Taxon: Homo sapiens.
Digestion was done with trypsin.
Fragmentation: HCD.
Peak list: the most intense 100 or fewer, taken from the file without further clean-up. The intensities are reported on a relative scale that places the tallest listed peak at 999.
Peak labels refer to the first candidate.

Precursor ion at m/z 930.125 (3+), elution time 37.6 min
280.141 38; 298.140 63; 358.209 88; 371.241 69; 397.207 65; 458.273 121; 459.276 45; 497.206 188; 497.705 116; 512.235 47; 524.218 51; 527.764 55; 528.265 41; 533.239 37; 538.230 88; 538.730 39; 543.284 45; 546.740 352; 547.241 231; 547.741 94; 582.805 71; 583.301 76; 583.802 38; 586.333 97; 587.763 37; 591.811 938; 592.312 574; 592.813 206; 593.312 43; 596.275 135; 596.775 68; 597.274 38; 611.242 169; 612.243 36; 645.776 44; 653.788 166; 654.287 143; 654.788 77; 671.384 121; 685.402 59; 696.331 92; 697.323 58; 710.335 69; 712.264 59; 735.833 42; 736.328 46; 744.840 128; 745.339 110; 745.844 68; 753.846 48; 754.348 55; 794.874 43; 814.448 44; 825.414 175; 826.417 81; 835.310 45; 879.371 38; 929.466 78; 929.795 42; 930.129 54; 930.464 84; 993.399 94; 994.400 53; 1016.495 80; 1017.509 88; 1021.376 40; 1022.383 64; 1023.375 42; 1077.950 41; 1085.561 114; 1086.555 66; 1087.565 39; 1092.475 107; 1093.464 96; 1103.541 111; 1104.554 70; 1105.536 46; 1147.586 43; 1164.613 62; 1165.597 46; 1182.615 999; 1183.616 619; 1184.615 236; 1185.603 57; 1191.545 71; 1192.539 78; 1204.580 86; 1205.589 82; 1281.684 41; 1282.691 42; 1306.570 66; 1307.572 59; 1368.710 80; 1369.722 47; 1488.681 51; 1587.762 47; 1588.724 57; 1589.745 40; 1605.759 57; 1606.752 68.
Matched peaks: [(358.209, "y3"), (671.384, "y6"), (1085.561, "y10"), (543.284, "y10^2"), (1182.615, "y11"), (591.811, "y11^2"), (1281.684, "y12"), (1368.710, "y13"), (280.141, "b3"), (611.242, "b6"), (993.399, "b10"), (497.206, "b10^2"), (1092.475, "b11"), (546.740, "b11^2"), (1191.545, "b12"), (596.275, "b12^2"), (1306.570, "b13"), (653.788, "b13^2"), (710.335, "b14^2"), (753.846, "b15^2"), (1605.759, "b16"), (1164.613, "y11-H2O"), (1165.597, "y11-NH3"), (582.805, "y11-H2O^2"), (583.301, "y11-NH3^2"), (538.230, "b11-NH3^2"), (587.763, "b12-NH3^2"), (1488.681, "b15-H2O"), (744.840, "b15-H2O^2"), (1588.724, "b16-NH3"), (794.874, "b16-NH3^2"), (929.795, "precursor^3"), (397.207, "PPTT internal"), (512.235, "PPTTD internal"), (497.705, "b10^2 13C"), (538.730, "b11-NH3^2 13C"), (547.241, "b11^2 13C"), (547.741, "b11^2 13C2"), (583.802, "y11-NH3^2 13C"), (592.312, "y11^2 13C"), (592.813, "y11^2 13C2"), (593.312, "y11^2 13C3"), (596.775, "b12^2 13C"), (597.274, "b12^2 13C2"), (612.243, "b6 13C"), (654.287, "b13^2 13C"), (654.788, "b13^2 13C2"), (745.339, "b15-H2O^2 13C"), (745.844, "b15-H2O^2 13C2"), (754.348, "b15^2 13C"), (930.129, "precursor^3 13C"), (930.464, "precursor^3 13C2"), (994.400, "b10 13C"), (1086.555, "y10 13C"), (1087.565, "y10 13C2"), (1183.616, "y11 13C"), (1184.615, "y11 13C2"), (1192.539, "b12 13C"), (1282.691, "y12 13C"), (1307.572, "b13 13C"), (1369.722, "y13 13C"), (1606.752, "b16 13C")]
Likeliest peptide: AAHDESPGNNVVDISVPPTTDGQKPNK as its M+1 isotope (90%)
Modified residues: none
Protein: Ras-related protein Rab-11B (RAB11B, Q15907)
Location: 185-211
Measured neutral mass: 2787.353 Da (M+1 peak)